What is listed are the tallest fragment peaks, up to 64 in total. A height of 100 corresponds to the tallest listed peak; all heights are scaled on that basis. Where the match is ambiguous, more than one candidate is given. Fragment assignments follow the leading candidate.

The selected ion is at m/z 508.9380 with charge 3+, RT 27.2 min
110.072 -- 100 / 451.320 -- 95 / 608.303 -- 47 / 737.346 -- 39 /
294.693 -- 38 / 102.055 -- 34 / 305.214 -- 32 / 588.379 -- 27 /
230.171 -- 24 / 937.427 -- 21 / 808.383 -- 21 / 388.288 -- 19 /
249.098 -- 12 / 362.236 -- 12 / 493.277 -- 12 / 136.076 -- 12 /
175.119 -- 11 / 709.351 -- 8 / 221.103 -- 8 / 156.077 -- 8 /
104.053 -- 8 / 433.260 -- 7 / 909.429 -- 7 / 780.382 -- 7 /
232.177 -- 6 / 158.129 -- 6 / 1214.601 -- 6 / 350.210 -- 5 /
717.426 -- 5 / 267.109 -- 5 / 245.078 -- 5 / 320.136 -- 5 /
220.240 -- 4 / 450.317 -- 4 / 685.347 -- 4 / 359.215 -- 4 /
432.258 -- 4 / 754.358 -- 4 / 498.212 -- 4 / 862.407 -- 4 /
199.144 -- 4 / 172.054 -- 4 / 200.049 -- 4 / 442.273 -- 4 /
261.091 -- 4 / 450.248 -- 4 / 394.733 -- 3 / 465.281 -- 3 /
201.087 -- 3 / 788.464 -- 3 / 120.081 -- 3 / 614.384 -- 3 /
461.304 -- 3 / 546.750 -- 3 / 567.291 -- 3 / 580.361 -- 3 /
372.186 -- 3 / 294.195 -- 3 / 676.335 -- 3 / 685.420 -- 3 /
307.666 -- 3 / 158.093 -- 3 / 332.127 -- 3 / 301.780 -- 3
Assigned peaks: 451.320 [y1 +K[TMTpro]], 588.379 [y2 +H], 294.693 [y2++], 717.426 [y3 +E], 359.215 [y3++], 788.464 [y4 +A], 394.733 [y4++], 362.236 [b1 +[TMTpro]-G], 493.277 [b2 +M], 608.303 [b3 +D], 737.346 [b4 +E], 808.383 [b5 +A], 937.427 [b6 +E], 350.210 [y3-H2O++], 450.248 [y5-H2O++], 465.281 [a2], 709.351 [a4], 909.429 [a6], 201.087 [int EA], 245.078 [int DE], 249.098 [int EH-H2O], 267.109 [int EH], 102.055 [Imm-E], 104.053 [Imm-M], 110.072 [Imm-H], 305.214 [cleaved tag]
Interpretation: [TMTpro]-GMDEAEHK[TMTpro]
Reliability: confident, 99%
Not ruled out: none close
Precursor error: +1.5 ppm; Share of listed intensity explained: 73%; Cleavages seen: 7 of 7; Order taken from the database: none

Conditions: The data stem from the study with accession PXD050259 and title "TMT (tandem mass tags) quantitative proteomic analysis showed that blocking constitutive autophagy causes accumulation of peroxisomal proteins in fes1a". The sample was sourced from Arabidopsis thaliana. Sample details: material: seedlings; medium: MS solid medium. Digestion of the proteins employed trypsin. Mass spectrometer Q Exactive HF, fragmentation HCD.